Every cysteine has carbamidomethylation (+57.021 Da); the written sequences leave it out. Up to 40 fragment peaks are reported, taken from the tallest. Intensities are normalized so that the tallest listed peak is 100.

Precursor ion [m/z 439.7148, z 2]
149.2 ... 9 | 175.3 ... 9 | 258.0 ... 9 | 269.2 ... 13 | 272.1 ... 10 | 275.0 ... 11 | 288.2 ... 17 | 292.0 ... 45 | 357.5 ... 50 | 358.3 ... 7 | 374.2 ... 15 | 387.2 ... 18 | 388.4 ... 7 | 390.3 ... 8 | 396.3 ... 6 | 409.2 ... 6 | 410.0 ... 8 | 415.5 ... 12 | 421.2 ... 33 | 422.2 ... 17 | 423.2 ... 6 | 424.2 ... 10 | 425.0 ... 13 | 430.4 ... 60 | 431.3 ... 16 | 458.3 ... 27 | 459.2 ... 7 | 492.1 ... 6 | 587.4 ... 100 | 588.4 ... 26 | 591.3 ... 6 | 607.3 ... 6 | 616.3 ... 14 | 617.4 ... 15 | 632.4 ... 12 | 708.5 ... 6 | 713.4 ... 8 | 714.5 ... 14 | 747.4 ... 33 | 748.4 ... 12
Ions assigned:
175.3 y1 +R
288.2 y2 +L
387.2 y3 +V
458.3 y4 +A
587.4 y5 +E
747.4 y6 +C
374.2 y6 2+
292.0 b2 +MC
421.2 b3 +E
492.1 b4 +A
591.3 b5 +V
430.4 parent-H2O 2+
388.4 y3 iso1
459.2 y4 iso1
588.4 y5 iso1
748.4 y6 iso1
Best candidate: MCEAVLR - 0.99
PTMs: only the fixed ones
Theoretical neutral mass: 877.4150 Da
Precursor mass error: +0.1 ppm
Intensity explained: 59%
Protein: long-chain-alcohol dehydrogenase (HNR31_002379, A0A7W0C0N7)
Position in protein: 216-222
Precursor neutral mass: 877.415 Da

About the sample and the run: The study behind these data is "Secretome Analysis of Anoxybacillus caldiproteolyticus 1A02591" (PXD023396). The origin of the sample is Thermaerobacillus caldiproteolyticus. Experimental condition: strain: 1A02591; material: culture supernatant (secretome); medium: casein medium (0.3% casein, 0.2% yeast extract, artificial seawater, pH 7.5); time: 12 h growth at 55°C; extract: TCA/acetone precipitated proteins, trypsin digest; genome: JAEILW000000000. Protease for the digest: trypsin. The spectra come from LTQ Orbitrap Elite, and fragmentation was by CID. The fragment scans are low resolution (about ±0.5 m/z).